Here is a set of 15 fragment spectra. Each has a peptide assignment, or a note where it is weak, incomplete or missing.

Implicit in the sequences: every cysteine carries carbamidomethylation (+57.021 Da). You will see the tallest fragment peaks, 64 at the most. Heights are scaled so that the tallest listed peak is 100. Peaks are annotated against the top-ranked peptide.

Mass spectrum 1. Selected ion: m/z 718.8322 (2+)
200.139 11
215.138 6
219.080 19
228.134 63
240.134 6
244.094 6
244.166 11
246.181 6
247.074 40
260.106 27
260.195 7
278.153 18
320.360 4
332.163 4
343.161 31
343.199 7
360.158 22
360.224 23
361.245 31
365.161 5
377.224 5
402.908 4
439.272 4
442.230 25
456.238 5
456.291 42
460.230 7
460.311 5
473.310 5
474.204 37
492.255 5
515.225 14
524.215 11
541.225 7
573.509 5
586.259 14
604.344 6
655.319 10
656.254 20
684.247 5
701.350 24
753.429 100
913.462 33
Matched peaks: y4 at 456.291 | y7 at 753.429 | y7^2 at 377.224 | y8 at 913.462 | b5 at 524.215 | b6 at 684.247 | y4-17 at 439.272 | a6 at 656.254
Likeliest peptide: [Acetyl]-AGDTHCPAEPLAR (confidence 90%)
Mods: acetylation on the N-terminus
Calculated monoisotopic mass: 1435.6514 Da
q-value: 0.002

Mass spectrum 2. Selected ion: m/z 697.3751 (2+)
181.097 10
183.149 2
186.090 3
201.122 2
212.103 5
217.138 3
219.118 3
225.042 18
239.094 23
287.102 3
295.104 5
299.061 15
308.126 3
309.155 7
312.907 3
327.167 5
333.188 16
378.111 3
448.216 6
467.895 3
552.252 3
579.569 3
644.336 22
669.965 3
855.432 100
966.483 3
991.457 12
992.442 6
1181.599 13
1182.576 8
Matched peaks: y3 at 333.188 | y4 at 448.216 | y6 at 644.336 | y8 at 855.432 | y11 at 1181.599 | internal-PN at 212.103 | internal-PNP at 309.155 | internal-PTQ at 327.167
Likeliest peptide: VLPTQPNPVDASR (confidence 90%)
Mods: none
Calculated monoisotopic mass: 1392.7361 Da
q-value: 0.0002

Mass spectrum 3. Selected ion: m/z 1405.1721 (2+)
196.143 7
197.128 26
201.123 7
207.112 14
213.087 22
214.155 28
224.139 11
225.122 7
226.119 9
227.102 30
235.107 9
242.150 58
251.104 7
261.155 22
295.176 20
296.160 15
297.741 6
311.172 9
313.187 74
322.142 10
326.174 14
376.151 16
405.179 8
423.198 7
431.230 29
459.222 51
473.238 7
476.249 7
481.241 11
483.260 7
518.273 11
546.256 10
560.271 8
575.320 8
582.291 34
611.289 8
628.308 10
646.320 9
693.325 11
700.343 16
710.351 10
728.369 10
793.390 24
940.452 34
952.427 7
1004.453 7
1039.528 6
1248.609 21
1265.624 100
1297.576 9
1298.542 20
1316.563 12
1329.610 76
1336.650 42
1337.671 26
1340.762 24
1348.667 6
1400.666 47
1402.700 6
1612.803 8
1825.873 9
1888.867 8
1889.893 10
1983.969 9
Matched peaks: y2 at 261.155 | y4 at 481.241 | y5 at 582.291 | y6 at 710.351 | y8 at 1004.453 | y11 at 1329.610 | y12 at 1400.666 | y16 at 1888.867 | b2 at 242.150 | b3 at 313.187 | b4 at 476.249 | y6-17 at 693.325 | y7-64 at 793.390 | y8-64 at 940.452 | y9-64 at 1039.528 | y11-64 at 1265.624 | y12-64 at 1336.650 | y14-64 at 1612.803 | b2-18 at 224.139 | b2-17 at 225.122 | b3-18 at 295.176 | b3-17 at 296.160 | b4-17 at 459.222 | b5-17 at 546.256 | b6-18 at 646.320 | a2 at 214.155 | internal-TV at 201.123 | internal-AY-28 at 207.112 | internal-PD at 213.087 | internal-PE at 227.102 | internal-AY at 235.107 | internal-YS at 251.104 | internal-AYS at 322.142 | internal-PEV at 326.174 | internal-PDY at 376.151 | internal-PEVF at 473.238 | internal-PDYIA at 560.271
Likeliest peptide: QLAYSTVGTPDYIAPEVFM[Oxidation]QTGYNK (confidence 90%)
Mods: oxidation on M19
Calculated monoisotopic mass: 2808.3316 Da
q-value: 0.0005

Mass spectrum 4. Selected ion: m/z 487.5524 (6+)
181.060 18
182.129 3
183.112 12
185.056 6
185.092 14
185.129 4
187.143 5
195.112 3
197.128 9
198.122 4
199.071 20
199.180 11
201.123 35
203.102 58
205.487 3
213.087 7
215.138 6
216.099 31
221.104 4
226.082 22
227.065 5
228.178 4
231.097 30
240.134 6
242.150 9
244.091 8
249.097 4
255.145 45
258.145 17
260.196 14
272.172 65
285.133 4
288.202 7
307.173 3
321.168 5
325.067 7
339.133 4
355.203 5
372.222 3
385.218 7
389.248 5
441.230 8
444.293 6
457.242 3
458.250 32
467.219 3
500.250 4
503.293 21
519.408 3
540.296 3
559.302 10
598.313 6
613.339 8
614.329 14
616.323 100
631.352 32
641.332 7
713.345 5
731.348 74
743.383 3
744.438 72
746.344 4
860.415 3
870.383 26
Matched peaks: none made
Likeliest peptide: no peptide assigned

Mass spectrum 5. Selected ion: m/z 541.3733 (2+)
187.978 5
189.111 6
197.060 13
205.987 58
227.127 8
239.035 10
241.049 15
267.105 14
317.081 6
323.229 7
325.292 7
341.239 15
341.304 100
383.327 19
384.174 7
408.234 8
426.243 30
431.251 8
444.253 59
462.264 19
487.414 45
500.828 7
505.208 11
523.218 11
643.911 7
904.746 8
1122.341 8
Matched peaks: none made
Likeliest peptide: unidentified

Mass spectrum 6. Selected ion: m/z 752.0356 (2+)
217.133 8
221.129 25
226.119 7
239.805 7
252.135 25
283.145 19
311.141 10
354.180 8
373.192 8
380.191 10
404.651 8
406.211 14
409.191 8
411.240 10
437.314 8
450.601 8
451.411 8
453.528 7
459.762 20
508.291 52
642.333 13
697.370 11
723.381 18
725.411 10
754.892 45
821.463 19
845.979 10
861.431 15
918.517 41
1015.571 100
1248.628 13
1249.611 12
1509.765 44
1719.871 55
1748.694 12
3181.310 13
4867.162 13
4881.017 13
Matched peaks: none made
Likeliest peptide: unassigned

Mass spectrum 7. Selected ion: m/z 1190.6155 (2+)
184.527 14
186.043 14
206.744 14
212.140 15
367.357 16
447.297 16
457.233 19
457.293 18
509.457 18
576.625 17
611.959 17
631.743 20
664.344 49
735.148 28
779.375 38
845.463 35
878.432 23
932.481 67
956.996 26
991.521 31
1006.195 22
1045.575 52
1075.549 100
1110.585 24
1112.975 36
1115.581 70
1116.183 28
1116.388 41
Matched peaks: none made
Likeliest peptide: none found

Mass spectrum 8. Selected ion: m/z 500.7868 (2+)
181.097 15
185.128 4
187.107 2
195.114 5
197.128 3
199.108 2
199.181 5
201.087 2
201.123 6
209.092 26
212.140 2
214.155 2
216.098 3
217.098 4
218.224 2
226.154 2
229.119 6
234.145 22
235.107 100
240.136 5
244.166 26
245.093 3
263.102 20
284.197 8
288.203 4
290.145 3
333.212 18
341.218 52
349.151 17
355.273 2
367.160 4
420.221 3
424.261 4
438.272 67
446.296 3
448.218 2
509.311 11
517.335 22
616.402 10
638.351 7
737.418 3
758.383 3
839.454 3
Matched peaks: y2 at 234.145 | y3 at 333.212 | y4 at 446.296 | y5 at 517.335 | y6 at 616.402 | b2-18 at 209.092 | b4-18 at 367.160 | a2 at 199.108 | internal-VAL at 284.197
Likeliest peptide: EPGTVALVSK (confidence 90%)
Mods: none
Calculated monoisotopic mass: 999.5601 Da
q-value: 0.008

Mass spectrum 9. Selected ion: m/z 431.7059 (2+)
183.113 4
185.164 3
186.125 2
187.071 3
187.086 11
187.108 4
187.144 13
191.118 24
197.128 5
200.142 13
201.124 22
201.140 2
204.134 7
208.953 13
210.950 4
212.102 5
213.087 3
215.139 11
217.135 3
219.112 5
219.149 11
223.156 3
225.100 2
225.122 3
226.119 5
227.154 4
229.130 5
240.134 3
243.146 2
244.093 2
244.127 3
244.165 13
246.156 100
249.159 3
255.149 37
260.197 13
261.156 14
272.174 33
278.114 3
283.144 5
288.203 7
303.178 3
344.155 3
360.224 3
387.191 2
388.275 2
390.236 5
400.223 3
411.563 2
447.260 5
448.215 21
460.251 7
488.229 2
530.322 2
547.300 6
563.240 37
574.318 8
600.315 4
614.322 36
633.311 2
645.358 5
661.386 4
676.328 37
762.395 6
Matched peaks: y2 at 246.156 | y4 at 448.215 | y5 at 563.240 | y6 at 676.328 | y2-17 at 229.130 | y3-17 at 344.155 | a2 at 272.174
Likeliest peptide: WLDSDAR (confidence 85%)
Mods: none
Calculated monoisotopic mass: 861.3981 Da
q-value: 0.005

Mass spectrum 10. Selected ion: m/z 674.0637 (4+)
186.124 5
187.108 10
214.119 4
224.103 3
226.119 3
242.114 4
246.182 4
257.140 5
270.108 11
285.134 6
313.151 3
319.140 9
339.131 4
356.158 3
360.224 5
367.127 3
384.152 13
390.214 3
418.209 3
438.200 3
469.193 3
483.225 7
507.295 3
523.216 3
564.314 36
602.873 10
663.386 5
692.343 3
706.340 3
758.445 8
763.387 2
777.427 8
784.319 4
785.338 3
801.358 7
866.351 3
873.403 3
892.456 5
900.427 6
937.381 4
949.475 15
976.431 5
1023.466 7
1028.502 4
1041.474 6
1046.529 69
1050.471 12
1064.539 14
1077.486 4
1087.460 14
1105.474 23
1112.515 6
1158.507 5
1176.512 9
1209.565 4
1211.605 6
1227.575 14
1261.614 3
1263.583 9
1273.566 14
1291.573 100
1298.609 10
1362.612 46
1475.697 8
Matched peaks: none made
Likeliest peptide: none found

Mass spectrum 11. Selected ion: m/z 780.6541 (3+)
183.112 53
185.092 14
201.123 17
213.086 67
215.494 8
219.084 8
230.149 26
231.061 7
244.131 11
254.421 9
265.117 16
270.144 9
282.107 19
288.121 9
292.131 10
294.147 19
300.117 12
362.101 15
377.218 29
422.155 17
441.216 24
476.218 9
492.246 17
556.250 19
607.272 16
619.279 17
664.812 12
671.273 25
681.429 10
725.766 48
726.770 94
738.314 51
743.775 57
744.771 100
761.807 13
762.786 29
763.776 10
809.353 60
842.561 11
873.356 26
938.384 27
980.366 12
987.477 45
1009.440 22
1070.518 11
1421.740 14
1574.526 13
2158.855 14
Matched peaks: y2 at 294.147 | y3 at 441.216 | y4 at 556.250 | y5 at 671.273 | y7 at 873.356 | b2 at 201.123 | y2-64 at 230.149 | y3-64 at 377.218 | y4-64 at 492.246 | y5-64 at 607.272 | y6-64 at 738.314 | y7-64 at 809.353 | b2-18 at 183.112 | b3-18 at 270.144
Likeliest peptide: ISSPDYKDCNSAEAMDDFM[Oxidation]K (confidence 90%)
Mods: oxidation on M19
Calculated monoisotopic mass: 2338.9392 Da
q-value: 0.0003

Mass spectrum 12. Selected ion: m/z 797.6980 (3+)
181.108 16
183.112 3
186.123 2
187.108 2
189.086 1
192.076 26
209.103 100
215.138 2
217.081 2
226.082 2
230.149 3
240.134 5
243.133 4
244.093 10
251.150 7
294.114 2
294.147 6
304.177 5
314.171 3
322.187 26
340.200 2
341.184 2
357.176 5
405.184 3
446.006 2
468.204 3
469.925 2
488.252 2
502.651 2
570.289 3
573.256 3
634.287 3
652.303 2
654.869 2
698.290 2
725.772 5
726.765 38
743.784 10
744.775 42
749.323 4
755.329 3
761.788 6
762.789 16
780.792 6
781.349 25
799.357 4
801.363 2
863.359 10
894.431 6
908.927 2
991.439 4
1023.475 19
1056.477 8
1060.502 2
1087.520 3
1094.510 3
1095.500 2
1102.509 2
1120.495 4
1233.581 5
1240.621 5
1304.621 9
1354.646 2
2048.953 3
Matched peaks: y2 at 294.147 | y5 at 698.290 | y12^2 at 749.323 | b2 at 209.103 | b3 at 322.187 | b6 at 652.303 | b7 at 781.349 | b8 at 894.431 | b9 at 1023.475 | b10 at 1094.510 | y2-64 at 230.149 | y3-17 at 405.184 | y7-64 at 863.359 | y9-64 at 1120.495 | y10-64 at 1233.581 | y11-64 at 1304.621 | b3-18 at 304.177 | b6-18 at 634.287 | a2 at 181.108 | internal-SE-28 at 189.086 | internal-EL-28 at 215.138 | internal-SE at 217.081 | internal-EN-18 at 226.082 | internal-EL at 243.133 | internal-EN at 244.093 | internal-HL at 251.150 | internal-LEA at 314.171 | internal-NEL at 357.176
Likeliest peptide: AHLSENELEALEKNDM[Oxidation]EQM[Oxidation]K (confidence 90%)
Mods: oxidation on M16 and oxidation on M19
Calculated monoisotopic mass: 2390.0730 Da
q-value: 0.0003

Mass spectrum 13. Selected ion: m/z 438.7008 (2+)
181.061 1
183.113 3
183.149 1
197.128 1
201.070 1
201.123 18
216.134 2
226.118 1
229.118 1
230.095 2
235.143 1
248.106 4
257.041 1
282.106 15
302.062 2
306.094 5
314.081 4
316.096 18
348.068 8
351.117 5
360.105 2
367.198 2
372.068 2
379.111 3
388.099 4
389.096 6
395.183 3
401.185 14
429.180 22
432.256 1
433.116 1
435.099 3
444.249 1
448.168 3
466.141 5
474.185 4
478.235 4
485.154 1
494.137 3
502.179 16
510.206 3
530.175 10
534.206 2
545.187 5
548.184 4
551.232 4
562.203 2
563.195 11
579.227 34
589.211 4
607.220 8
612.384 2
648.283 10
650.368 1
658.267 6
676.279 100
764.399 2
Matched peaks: none made
Likeliest peptide: unidentified

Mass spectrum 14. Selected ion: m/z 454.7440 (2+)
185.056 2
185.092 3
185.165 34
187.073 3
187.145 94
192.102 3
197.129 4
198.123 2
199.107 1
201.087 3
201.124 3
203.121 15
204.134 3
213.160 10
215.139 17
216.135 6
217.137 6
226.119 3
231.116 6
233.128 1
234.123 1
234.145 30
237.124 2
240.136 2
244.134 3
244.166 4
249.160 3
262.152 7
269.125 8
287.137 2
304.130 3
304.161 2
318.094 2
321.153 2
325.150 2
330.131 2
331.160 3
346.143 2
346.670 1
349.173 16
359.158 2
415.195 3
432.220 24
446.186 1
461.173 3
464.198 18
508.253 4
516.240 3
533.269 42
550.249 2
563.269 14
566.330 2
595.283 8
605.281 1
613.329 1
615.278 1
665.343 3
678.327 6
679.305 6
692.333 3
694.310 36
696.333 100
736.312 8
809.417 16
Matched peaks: y2 at 304.161 | y4 at 432.220 | y5 at 533.269 | y6 at 696.333 | y7 at 809.417 | b2 at 213.160 | y2-17 at 287.137 | y4-17 at 415.195 | y5-17 at 516.240 | y6-18 at 678.327 | y6-17 at 679.305 | a2 at 185.165 | internal-TGAE at 359.158
Likeliest peptide: VLYTGAER (confidence 90%)
Mods: none
Calculated monoisotopic mass: 907.4763 Da
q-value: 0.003

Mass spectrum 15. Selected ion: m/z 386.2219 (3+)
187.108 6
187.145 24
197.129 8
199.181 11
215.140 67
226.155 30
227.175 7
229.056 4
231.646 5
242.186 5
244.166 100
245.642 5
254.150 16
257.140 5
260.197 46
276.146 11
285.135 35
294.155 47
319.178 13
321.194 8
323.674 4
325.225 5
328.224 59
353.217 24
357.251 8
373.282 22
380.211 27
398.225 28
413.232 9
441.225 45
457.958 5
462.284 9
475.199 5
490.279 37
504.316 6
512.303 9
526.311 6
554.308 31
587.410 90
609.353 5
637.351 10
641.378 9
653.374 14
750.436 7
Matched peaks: y2 at 244.166 | y3 at 357.251 | y4 at 504.316 | y5 at 641.378 | y5^2 at 321.194 | y2-18 at 226.155
Likeliest peptide: YPVGVHFLPK (confidence 75%)

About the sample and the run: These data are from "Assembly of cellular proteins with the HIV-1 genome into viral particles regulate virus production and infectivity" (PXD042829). The specimen is from Homo sapiens. Proteolysis was carried out with trypsin. Measurements were performed with Q Exactive as the instrument. These are deconvoluted peaks, so an ion of higher charge, the precursor included, can appear at its 1+ m/z.